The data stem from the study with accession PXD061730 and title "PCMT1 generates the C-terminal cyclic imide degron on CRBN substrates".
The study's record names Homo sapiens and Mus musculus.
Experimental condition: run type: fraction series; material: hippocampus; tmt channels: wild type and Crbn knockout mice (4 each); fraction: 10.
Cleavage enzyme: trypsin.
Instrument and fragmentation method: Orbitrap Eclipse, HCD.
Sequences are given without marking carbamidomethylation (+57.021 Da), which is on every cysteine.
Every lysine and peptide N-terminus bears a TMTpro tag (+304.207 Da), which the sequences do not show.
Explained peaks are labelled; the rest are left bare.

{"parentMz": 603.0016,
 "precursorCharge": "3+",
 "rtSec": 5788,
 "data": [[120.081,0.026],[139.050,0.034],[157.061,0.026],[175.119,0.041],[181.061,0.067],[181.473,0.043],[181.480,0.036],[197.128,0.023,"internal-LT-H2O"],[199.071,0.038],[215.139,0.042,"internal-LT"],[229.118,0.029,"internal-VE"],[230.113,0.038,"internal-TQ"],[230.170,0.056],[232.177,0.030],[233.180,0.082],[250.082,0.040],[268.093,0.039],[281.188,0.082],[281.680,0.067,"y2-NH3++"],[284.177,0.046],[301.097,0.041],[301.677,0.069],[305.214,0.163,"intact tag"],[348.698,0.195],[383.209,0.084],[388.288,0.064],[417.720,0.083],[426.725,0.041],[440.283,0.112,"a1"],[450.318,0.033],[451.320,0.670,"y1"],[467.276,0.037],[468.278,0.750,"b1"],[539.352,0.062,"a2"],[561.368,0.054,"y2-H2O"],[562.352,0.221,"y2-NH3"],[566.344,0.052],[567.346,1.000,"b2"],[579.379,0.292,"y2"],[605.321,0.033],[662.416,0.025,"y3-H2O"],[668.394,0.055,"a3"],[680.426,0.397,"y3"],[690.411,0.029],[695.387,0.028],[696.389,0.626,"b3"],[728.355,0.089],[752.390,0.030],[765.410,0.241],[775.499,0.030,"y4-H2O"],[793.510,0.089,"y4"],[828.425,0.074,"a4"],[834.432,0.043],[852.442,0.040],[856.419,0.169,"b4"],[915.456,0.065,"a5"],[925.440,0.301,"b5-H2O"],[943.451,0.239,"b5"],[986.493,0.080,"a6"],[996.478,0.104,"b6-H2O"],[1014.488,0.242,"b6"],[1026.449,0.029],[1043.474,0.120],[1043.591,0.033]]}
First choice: YVECSALTQK - 99%
Modified residues: only the fixed ones; Molecular formula: C67[13C]14H133N15[15N]4O24S; Theoretical neutral mass: 1805.9843 Da; Mass error: -0.7 ppm; Precursor neutral mass: 1805.983 Da; Order not shown by the fragments: none